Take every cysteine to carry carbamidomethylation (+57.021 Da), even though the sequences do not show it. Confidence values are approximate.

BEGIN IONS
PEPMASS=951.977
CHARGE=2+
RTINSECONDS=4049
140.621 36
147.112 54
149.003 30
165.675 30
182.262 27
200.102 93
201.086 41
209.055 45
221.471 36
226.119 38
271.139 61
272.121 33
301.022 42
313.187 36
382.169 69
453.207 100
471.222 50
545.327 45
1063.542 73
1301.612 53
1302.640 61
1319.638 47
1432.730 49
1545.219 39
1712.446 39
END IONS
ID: EAAQALQQSTAQMDALVK [90%]
Chemical formula: C79H135N23O29S
Matched intensity: 66%
Protein: Uncharacterized protein (NITMOv2_0848, A0A0K2G8J3)
Organism: Nitrospira moscoviensis
Order not fixed by the main ion series: E1-A2, Q4-A5, S9-M13, D14-V17
Peak identities: 147.112 = y1 | 200.102 = int. AQ | 201.086 = b2 | 271.139 = int. AAQ | 272.121 = b3 | 313.187 = int. QAL | 382.169 = b4-18 | 453.207 = b5-18 | 471.222 = b5 | 545.327 = y5 | 1063.542 = y10 | 1302.640 = y12-17 | 1319.638 = y12 | 1432.730 = y13

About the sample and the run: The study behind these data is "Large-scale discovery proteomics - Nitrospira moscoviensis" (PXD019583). The sample material stems from Nitrospira moscoviensis. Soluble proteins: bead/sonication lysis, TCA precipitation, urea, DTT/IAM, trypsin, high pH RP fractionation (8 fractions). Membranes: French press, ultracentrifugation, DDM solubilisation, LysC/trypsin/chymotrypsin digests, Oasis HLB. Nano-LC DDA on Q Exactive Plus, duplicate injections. Conditions of this sample: run type: fraction series; strain: M-1; genome: NZ_CP011801.1; material: cells; medium: NOB mineral salts medium with nitrite; setting: membrane bioreactor, steady state; extract: soluble protein fraction, high pH reversed-phase fractionated; fraction: high pH fraction 5. The enzyme used for digestion was trypsin.